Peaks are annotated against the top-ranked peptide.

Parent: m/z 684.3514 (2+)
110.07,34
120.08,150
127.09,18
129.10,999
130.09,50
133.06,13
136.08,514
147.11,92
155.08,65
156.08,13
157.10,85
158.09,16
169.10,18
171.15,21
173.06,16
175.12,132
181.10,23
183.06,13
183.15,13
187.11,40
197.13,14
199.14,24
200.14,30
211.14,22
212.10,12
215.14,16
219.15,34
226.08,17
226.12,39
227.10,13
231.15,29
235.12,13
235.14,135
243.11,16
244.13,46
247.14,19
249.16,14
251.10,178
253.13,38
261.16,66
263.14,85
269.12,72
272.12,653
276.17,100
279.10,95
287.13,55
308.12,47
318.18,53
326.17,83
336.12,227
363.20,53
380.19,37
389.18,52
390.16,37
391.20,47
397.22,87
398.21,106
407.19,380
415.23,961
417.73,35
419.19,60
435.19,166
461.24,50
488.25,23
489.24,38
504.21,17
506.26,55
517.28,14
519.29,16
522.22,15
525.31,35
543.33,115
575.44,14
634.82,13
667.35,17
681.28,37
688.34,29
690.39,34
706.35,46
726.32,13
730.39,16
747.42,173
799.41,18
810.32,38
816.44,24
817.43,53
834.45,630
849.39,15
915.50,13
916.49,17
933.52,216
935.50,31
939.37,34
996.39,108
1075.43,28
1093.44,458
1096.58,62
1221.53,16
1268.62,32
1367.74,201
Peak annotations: immonium F (120.08), internal PG-CO (127.09), a2 (129.10), y1-NH3 (130.09), immonium Y (136.08), y1 (147.11), internal PG (155.08), b2 (157.10), internal VS-H2O (169.10), internal GD (173.06), internal VS (187.11), internal YV-CO (235.14), a3 (244.13), internal DY-CO (251.10), y2 (261.16), internal YV (263.14), internal PGN (269.12), b3 (272.12), internal FK (276.17), internal DY (279.10), y3 (318.18), internal GDY (336.12), internal VSGF (391.20), y4-H2O (397.22), y4-NH3 (398.21), a4 (407.19), y4 (415.23), y8 2+ (417.73), b4 (435.19), y5 (543.33), y12 2+ (634.82), y6 (690.39), y7-NH3 (730.39), y7 (747.42), y8-H2O (816.44), y8-NH3 (817.43), y8 (834.45), y9-H2O (915.50), y9-NH3 (916.49), y9 (933.52), y10 (1096.58), y12 (1268.62)
Top hit: VGDYVSGFKPGNK
P(correct): 99%
Formula: C62H94N16O19 | Calculated monoisotopic mass: 1366.6881 Da | Precursor error: +0.1 ppm | Intensity explained: 74% | Protein: Enoyl-[acyl-carrier-protein] reductase, mitochondrial (SFRICE_001181, A0A2H1VVN0) | Protein positions: 737-749 | Order not fixed by the main ion series: none

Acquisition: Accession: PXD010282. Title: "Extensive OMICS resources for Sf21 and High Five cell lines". Species in the dataset: Spodoptera frugiperda and Trichoplusia ni. The digesting enzyme was trypsin. Fragment m/z values are singly charged equivalents where a charge could be assigned, and as recorded otherwise.